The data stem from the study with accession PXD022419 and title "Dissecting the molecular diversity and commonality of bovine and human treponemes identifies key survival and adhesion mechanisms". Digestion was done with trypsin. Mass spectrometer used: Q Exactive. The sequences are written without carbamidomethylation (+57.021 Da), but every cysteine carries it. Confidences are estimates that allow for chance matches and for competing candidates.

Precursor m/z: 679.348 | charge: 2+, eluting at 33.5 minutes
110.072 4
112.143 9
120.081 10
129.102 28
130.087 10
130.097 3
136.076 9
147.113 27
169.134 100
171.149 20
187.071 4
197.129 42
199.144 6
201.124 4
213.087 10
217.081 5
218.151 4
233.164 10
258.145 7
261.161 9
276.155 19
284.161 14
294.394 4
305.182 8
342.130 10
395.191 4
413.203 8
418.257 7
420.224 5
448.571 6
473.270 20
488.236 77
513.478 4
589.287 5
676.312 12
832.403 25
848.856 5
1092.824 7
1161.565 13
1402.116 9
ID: PVSELGVSTPDEK - confident
Theoretical neutral mass: 1356.6773 Da
Bonds covered: 9 of 12
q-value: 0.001
Protein match: Oligopeptide ABC transporter substrate-bindingprotein (TPE_2092, S6A4N0)
Neutral mass: 1356.681 Da
Residues whose order the peaks leave open: P1-V2, G6-V7, P10-D11
Annotated peaks:
* 169.134 = a2+
* 488.236 = y4+
* 197.129 = b2+
* 129.102 = y1-H2O+
* 147.113 = y1+
* 832.403 = y8+
* 276.155 = y2+
* 284.161 = b3+
* 1161.565 = y11+
* 676.312 = y6+
* 213.087 = internal PD
* 342.130 = internal PDE
* 130.087 = y1-NH3+
* 413.203 = b4+
* 258.145 = y2-H2O+
* 589.287 = y5+
* 217.081 = internal SE
* 395.191 = b4-H2O+